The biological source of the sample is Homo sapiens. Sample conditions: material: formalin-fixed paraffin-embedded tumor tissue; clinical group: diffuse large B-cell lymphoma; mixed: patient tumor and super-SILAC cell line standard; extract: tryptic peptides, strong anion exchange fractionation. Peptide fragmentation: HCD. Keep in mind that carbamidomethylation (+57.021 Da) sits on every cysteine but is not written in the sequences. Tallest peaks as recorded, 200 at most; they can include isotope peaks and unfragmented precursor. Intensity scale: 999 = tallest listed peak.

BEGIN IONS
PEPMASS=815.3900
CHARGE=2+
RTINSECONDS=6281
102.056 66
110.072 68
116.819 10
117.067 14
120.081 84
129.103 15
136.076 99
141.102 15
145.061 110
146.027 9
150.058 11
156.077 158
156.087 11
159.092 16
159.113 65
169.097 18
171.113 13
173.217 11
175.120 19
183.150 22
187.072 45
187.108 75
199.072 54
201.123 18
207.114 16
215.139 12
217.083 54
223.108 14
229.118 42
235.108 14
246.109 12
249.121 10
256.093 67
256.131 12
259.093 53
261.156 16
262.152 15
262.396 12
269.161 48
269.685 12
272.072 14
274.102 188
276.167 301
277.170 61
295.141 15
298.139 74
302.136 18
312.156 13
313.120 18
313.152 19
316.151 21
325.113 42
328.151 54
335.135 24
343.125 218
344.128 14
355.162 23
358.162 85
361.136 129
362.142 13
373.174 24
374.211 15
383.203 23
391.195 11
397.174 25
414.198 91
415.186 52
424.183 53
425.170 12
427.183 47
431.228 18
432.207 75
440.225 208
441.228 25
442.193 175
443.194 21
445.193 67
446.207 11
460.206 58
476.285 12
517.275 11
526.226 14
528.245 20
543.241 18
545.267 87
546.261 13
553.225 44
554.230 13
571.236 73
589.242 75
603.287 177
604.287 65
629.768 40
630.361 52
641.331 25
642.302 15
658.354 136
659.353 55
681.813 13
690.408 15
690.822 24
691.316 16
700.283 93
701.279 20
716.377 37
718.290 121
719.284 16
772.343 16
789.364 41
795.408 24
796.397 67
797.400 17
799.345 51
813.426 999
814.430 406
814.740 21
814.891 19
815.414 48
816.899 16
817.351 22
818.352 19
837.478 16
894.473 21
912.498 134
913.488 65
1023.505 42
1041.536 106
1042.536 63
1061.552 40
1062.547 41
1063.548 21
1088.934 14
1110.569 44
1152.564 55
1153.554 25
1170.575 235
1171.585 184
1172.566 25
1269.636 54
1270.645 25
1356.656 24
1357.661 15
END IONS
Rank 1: SGESVEEVPLYGNLH
Probability: 99%
Chemical formula: C71H108N18O26
Calculated mass: 1628.7682 Da
Organism: Homo sapiens
Observed mass: 1628.765 Da
Annotation: 102.056 -> Imm-E; 110.072 -> Imm-H; 117.067 -> a(2); 136.076 -> Imm-Y; 145.061 -> b(2); 156.077 -> y(1); 159.113 -> internal-SV-CO; 169.097 -> internal-SV-H2O; 187.072 -> internal-GE; 187.108 -> internal-SV; 199.072 -> internal-ES-H2O; 201.123 -> internal-VE-CO; 217.083 -> internal-ES; 229.118 -> internal-VE; 246.109 -> a(3); 256.093 -> b(3)-H2O; 259.093 -> internal-EE; 269.161 -> y(2); 274.102 -> b(3); 298.139 -> internal-ESV-H2O; 316.151 -> internal-ESV; 335.135 -> internal-YGN; 343.125 -> b(4)-H2O; 344.128 -> b(4)-H2O isotope; 358.162 -> internal-VEE; 361.136 -> b(4); 362.142 -> b(4) isotope; 373.174 -> internal-GESV; 374.211 -> internal-PLY; 383.203 -> y(3); 431.228 -> internal-PLYG; 432.207 -> a(5); 440.225 -> y(4); 441.228 -> y(4) isotope; 442.193 -> b(5)-H2O; 443.194 -> b(5)-H2O isotope; 445.193 -> internal-ESVE; 460.206 -> b(5); 571.236 -> b(6)-H2O; 589.242 -> b(6); 603.287 -> y(5); 604.287 -> y(5) isotope; 658.354 -> internal-PLYGNL; 659.353 -> internal-PLYGNL isotope; 700.283 -> b(7)-H2O; 716.377 -> y(6); 718.290 -> b(7); 789.364 -> a(8); 796.397 -> y(7)-NH3; 797.400 -> y(7)-NH3 isotope; 799.345 -> b(8)-H2O; 813.426 -> y(7); 814.430 -> y(7) isotope; 817.351 -> b(8); 818.352 -> b(8) isotope; 912.498 -> y(8); 1041.536 -> y(9); 1042.536 -> y(9) isotope; 1152.564 -> y(10)-H2O; 1170.575 -> y(10); 1171.585 -> y(10) isotope; 1269.636 -> y(11); 1270.645 -> y(11) isotope